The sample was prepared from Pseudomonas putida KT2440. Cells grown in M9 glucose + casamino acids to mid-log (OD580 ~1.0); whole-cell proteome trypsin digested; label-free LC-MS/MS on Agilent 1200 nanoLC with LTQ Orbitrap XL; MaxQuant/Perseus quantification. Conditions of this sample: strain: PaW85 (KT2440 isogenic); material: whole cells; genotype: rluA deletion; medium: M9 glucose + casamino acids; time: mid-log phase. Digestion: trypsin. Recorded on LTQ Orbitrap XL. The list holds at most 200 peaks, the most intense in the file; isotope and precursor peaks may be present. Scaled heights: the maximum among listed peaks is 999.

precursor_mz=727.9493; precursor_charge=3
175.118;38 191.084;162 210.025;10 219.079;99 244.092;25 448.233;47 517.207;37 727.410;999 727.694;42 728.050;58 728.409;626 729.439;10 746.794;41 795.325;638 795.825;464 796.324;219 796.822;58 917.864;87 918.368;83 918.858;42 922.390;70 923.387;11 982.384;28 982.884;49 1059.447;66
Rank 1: SMEGGMPGMGGMHGGMGGDMAAR
Match probability: 90%
Elemental formula: C83H136N28O29S6
Theoretical neutral mass: 2180.8352 Da
Precursor error: -4.2 ppm
Matched intensity: 54%
Cleavages seen: 8 of 22
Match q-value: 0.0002
Order not fixed by the main ion series: S1-M2, G4-M6, G8-M12, G14-D19, M20-A22
Peaks accounted for:
  175.118 y1
  448.233 y4
  922.390 y10
  1059.447 y11
  746.794 y16(2+)
  795.325 y17(2+)
  917.864 y20(2+)
  982.384 y21(2+)
  219.079 b2
  191.084 a2
  244.092 int(EGG)
  795.825 y17(2+) M+1
  796.324 y17(2+) M+2
  796.822 y17(2+) M+3
  918.368 y20(2+) M+1
  923.387 y10 M+1
  982.884 y21(2+) M+1